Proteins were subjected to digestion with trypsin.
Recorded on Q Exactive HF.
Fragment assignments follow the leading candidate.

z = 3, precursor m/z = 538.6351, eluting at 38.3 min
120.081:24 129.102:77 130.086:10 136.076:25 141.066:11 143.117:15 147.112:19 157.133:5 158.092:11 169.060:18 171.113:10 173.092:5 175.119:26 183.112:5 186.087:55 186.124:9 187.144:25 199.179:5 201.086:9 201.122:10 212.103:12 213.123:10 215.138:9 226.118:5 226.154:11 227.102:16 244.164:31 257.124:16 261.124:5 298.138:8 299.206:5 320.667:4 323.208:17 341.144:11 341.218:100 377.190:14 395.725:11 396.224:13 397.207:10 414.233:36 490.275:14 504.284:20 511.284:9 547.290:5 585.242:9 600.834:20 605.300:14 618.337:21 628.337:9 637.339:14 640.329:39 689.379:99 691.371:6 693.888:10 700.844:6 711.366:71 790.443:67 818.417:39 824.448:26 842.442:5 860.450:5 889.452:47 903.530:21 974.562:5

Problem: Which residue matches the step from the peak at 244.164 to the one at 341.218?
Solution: The residue mass of proline (P) is 97.053, which matches the gap of 97.054.

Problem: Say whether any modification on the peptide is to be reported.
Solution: The answer is no.

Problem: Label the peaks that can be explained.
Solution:
y(1) +K: 147.11
y(2) +P: 244.16
y(3) +P: 341.22
y(3)²⁺: 171.11
y(4) +Y: 504.28
y(7) +TGK: 790.44
y(7)²⁺: 395.73
y(8) +L: 903.53
y(9) +A: 974.56
y(11)²⁺ +PE: 600.83
b(2) +KG: 186.12
b(3) +L: 299.21
b(4) +D: 414.23
b(5) +P: 511.28
b(6) +E: 640.33
b(6)²⁺: 320.67
b(7) +A: 711.37
b(8) +L: 824.45
b(12)²⁺: 637.34
y(1)-H2O: 129.10
y(1)-NH3: 130.09
y(2)-H2O: 226.15
y(3)-H2O: 323.21
b(4)-H2O: 396.22
b(4)-NH3: 397.21
b(11)-NH3²⁺: 547.29
b(12)-H2O²⁺: 628.34
internal EA-CO: 173.09
internal LT-CO: 187.14
internal EA: 201.09
internal LT: 215.14
internal PE: 227.10
internal YP: 261.12
internal PEA: 298.14
immonium Y: 136.08

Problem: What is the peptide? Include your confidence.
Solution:
  KGLDPEALTGKYPPK 0.99

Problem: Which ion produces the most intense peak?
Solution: m/z 341.218 is labelled y(3), which refers to the last 3 residues (PPK), charge 1+.

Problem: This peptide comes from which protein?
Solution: Troponin T (A0A7M7QA75), residues 283 to 297 (other genes whose proteins hold it: 1).

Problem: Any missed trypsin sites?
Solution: No cut occurred after K1 and K11, so the count is 2.